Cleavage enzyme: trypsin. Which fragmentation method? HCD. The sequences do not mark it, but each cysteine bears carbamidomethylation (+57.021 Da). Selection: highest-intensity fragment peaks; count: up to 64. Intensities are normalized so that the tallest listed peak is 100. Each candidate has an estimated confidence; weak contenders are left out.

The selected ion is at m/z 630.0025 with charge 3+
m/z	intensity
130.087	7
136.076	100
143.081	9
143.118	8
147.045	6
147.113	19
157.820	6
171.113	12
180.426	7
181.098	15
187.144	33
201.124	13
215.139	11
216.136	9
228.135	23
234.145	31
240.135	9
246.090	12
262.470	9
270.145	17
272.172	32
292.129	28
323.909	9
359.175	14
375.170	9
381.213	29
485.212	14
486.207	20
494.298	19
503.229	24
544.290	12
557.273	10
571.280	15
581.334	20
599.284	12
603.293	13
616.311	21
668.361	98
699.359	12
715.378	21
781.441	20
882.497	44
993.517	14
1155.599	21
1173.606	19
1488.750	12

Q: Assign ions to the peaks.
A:
130.087,y1-NH3
136.076,imm Y
143.118,a2
147.113,y1
171.113,b2
187.144,int(TI-CO)
201.124,int(IS)
215.139,int(TI)
216.136,y2-H2O
228.135,int(NL)
234.145,y2
240.135,b3-H2O
246.090,int(MN)
292.129,int(YQ)
359.175,int(MNL)
381.213,y3
485.212,b5-H2O
486.207,b5-NH3
494.298,y4
503.229,b5
544.290,y14+++
581.334,y5
599.284,b6-NH3
616.311,b6
668.361,y6
715.378,b7
781.441,y7
882.497,y8
993.517,y9-NH3
1155.599,y10-H2O
1173.606,y10

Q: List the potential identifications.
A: {"IGSMNLVYQTISSLFSK": 0.99}